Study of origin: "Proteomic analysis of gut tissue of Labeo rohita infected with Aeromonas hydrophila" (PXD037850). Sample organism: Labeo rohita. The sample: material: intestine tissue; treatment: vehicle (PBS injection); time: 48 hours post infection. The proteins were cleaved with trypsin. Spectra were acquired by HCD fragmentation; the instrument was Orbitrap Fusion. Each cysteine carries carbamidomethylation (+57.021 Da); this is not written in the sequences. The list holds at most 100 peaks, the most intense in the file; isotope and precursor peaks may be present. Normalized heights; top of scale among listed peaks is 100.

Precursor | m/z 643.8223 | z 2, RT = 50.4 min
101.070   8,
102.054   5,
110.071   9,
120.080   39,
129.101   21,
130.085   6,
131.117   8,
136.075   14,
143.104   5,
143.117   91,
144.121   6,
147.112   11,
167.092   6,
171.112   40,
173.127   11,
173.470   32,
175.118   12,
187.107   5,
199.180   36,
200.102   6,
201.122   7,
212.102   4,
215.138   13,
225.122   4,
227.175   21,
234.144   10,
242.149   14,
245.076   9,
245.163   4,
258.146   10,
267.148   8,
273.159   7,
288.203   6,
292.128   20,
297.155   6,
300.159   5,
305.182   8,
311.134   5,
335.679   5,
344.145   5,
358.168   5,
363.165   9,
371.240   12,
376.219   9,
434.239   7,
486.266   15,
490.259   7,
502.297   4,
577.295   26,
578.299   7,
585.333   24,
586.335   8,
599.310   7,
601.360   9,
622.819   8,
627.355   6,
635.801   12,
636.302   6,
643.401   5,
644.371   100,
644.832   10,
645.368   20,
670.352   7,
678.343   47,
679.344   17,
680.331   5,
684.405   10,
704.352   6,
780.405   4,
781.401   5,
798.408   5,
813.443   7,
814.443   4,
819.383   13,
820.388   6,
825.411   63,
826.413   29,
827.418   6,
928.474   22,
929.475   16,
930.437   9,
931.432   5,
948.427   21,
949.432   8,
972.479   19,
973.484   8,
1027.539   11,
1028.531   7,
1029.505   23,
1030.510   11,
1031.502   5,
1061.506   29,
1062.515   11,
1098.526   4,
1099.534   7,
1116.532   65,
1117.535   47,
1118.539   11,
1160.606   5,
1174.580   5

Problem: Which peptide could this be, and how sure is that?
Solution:
1. AVSGFFTSNAASK: 99%

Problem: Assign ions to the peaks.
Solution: 147.11: y1, 234.14: y2, 305.18: y3, 376.22: y4, 490.26: y5, 577.30: y6, 678.34: y7, 825.41: y8, 972.48: y9, 1029.51: y10, 1116.53: y11, 171.11: b2, 258.15: b3, 129.10: y1-18, 130.09: y1-17, 1098.53: y11-18, 297.16: b4-18, 143.12: a2, 187.11: internal VS, 292.13: internal SGF, 120.08: immonium F, 144.12: a2 M+1, 578.30: y6 M+1, 679.34: y7 M+1, 826.41: y8 M+1, 827.42: y8 M+2, 973.48: y9 M+1, 1030.51: y10 M+1, 1117.54: y11 M+1, 1118.54: y11 M+2

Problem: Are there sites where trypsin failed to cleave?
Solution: None were missed.

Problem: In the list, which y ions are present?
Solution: y1, y2, y3, y4, y5, y6, y7, y8, y9, y10 and y11.

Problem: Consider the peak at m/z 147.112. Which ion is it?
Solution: m/z 147.112 is labelled y1, which refers to the last residue (K), charge 1+.